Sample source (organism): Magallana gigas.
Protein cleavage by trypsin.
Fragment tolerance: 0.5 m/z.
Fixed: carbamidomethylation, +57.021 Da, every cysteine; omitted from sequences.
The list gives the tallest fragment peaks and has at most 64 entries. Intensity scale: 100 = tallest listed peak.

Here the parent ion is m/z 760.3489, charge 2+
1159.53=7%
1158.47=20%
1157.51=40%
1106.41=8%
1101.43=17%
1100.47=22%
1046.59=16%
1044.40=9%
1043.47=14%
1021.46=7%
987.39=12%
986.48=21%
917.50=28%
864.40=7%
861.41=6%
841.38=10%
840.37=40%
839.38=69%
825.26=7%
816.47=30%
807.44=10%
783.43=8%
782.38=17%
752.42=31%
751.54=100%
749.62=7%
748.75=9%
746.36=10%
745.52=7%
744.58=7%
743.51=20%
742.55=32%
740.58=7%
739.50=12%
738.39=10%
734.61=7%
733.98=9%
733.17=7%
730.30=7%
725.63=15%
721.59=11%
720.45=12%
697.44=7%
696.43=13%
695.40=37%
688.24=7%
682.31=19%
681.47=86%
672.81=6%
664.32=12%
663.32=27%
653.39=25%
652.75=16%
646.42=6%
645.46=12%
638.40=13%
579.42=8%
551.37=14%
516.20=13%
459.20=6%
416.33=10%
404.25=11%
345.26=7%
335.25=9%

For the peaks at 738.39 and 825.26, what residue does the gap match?
The two peaks differ by 86.87; this matches serine (S), residue mass 87.03.

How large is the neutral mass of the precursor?
Using (m/z − 1.00728) × 2, the mass is 1518.683 Da.

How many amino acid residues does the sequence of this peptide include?
The peptide is 16 residues long.

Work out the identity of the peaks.
y3 +TQR	404.25
y4 +F	551.37
y5 +S	638.40
y6 +G	695.40
y7 +S	782.38
y8 +G	839.38
y9 +F	986.48
y10 +G	1043.47
y11 +G	1100.47
y12 +G	1157.51
y12 2+	579.42
y13 2+ +F	652.75
y14 2+ +G	681.47
b9	738.39
b10 +S	825.26
b4-H2O	345.26
b6-H2O	459.20
b7-H2O	516.20
b8-H2O	663.32
b10-H2O	807.44
b11-H2O	864.40
a4	335.25
parent-H2O 2+	751.54
b8-H2O 13C	664.32
y6 13C	696.43
y7 13C	783.43
y8 13C	840.37
y9 13C	987.39
y10 13C	1044.40
y11 13C	1101.43
y12 13C	1158.47

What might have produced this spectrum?
SAGFGGGFGSGSFTQR
Reliability: 99%

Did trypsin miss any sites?
No missed sites.

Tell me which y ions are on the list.
y3, y4, y5, y6, y7, y8, y9, y10, y11, y12, y13 and y14.

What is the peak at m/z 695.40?
m/z 695.40 is due to y6, that is, the last 6 residues (GSFTQR), charge 1+.